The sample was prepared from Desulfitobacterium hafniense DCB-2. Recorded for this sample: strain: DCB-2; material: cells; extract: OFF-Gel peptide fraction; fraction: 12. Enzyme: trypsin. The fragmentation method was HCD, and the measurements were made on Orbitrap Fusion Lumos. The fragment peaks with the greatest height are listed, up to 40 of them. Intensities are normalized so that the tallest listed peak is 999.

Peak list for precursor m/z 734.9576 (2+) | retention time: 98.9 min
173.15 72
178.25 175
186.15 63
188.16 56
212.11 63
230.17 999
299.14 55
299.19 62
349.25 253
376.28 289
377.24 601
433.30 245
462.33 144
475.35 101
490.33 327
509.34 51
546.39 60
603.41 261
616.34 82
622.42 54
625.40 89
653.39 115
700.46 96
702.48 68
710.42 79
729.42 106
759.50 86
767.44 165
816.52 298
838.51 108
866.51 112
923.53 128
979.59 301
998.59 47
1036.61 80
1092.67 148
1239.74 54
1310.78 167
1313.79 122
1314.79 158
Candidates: {"(+229.16)-FIYGGVGLGK(+229.16)": "99%"}
Modifications: a TMT 6/10/11-plex tag on the N-terminus and a TMT 6/10/11-plex tag on K10 | Elemental formula: C65[13C]8H115N13[15N]2O16 | Calculated monoisotopic mass: 1467.8855 Da | Mass error: +10.3 ppm | Bond coverage: 9 of 9 | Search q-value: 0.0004 | From protein: Chromosomal replication initiator protein DnaA (dnaA, B8FXW6) | Location: 149-158 | Neutral mass: 1467.901 Da | Order taken from the database: none
Fragment annotation: 376.28 (y1+), 433.30 (y2+), 546.39 (y3+), 603.41 (y4+), 702.48 (y5+), 759.50 (y6+), 816.52 (y7+), 979.59 (y8+), 1092.67 (y9+), 377.24 (b1+), 490.33 (b2+), 653.39 (b3+), 710.42 (b4+), 767.44 (b5+), 866.51 (b6+), 923.53 (b7+), 1036.61 (b8+), 349.25 (a1+), 462.33 (a2+), 625.40 (a3+), 838.51 (a6+), 230.17 (whole tag)